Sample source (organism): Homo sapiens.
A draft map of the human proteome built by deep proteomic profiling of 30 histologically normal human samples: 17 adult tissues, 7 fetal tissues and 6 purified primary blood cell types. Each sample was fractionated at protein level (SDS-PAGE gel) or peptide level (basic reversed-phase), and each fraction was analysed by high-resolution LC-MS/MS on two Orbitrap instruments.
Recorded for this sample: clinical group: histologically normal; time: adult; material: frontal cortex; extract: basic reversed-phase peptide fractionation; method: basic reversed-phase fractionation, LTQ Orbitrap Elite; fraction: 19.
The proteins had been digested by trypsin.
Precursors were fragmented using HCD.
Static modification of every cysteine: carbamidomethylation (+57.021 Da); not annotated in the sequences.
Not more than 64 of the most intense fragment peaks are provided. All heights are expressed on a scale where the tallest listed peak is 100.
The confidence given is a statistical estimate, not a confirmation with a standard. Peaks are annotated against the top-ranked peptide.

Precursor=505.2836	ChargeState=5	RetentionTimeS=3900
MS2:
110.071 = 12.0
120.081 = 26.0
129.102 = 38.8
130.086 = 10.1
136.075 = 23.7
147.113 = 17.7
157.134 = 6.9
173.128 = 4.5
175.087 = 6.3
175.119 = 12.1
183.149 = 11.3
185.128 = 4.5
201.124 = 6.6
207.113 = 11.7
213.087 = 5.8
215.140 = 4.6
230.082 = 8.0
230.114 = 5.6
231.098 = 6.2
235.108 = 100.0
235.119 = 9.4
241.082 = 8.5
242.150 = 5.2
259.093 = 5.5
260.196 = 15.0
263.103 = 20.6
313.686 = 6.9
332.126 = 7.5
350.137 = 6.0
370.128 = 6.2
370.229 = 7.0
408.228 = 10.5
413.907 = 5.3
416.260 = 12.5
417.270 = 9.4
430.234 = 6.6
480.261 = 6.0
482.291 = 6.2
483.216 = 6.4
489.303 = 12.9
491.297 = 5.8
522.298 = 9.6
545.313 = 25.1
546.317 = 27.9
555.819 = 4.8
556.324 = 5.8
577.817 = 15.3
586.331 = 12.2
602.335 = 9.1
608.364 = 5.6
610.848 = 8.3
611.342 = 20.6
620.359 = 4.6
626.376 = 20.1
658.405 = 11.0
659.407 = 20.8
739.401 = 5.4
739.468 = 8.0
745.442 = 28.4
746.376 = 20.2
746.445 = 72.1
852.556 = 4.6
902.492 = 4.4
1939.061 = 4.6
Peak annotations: 147.113 = y1 | 260.196 = y2 | 489.303 = y4 | 626.376 = y5 | 313.686 = y5(2+) | 370.229 = y6(2+) | 491.297 = y8(2+) | 555.819 = y9(2+) | 430.234 = b4 | 408.228 = b7(2+) | 522.298 = b9(2+) | 586.331 = b10(2+) | 129.102 = y1-H2O | 130.086 = y1-NH3 | 608.364 = y5-H2O | 482.291 = y8-H2O(2+) | 610.848 = y10-H2O(2+) | 611.342 = y10-NH3(2+) | 577.817 = b10-NH3(2+) | 110.071 = imm H | 556.324 = y9(2+) 13C
Ranked matches:
1) KVSDKEKIDQLQEELLHTQLK	0.99
Mods: none
Precursor mass error: +2.6 ppm
Intensity explained: 30%
From protein: Dynamin-like GTPase OPA1, mitochondrial (OPA1, O60313)
Protein positions: 208-228
Species: Homo sapiens